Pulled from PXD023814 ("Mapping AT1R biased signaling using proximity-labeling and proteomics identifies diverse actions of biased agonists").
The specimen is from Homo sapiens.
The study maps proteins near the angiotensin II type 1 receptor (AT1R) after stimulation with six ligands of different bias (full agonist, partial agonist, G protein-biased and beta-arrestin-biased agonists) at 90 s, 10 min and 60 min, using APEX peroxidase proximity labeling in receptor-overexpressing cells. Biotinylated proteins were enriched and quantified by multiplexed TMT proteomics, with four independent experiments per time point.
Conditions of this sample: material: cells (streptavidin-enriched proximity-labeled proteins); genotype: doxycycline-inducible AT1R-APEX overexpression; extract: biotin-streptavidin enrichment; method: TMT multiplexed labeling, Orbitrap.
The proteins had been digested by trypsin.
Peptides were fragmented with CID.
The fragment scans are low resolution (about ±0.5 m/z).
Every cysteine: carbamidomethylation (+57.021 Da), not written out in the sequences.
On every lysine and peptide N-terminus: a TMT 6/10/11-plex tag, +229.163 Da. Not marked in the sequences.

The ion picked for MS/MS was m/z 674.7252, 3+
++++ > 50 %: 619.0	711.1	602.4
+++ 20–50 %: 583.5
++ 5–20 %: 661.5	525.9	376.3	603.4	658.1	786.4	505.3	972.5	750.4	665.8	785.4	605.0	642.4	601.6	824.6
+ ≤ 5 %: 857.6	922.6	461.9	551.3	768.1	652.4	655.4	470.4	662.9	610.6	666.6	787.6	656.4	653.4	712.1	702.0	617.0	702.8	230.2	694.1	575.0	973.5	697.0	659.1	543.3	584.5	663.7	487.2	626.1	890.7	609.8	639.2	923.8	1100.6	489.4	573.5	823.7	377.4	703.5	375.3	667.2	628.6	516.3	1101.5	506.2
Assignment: SLLLEHQDAIAPEK, confident
Modifications: only the fixed ones | Calculated mass: 2021.1563 Da | Matched intensity: 75% | Bonds covered: 8 of 13 | Source protein: Ras GTPase-activating-like protein IQGAP2 (IQGAP2, Q13576) | Location: 1220-1233 | Cleavage: one end was not made by the enzyme
Interpreted peaks: 376.3: y1, 505.3: y2, 602.4: y3, 786.4: y5, 857.6: y6, 972.5: y7, 1100.6: y8, 785.4: b5, 922.6: b6, 461.9: b6 2+, 525.9: b7 2+, 583.5: b8 2+, 619.0: b9 2+, 711.1: b11 2+, 655.4: y4-H2O, 702.0: b11-H2O 2+, 750.4: b12-H2O 2+, 377.4: y1 iso1, 506.2: y2 iso1, 603.4: y3 iso1, 923.8: b6 iso1, 973.5: y7 iso1, 1101.5: y8 iso1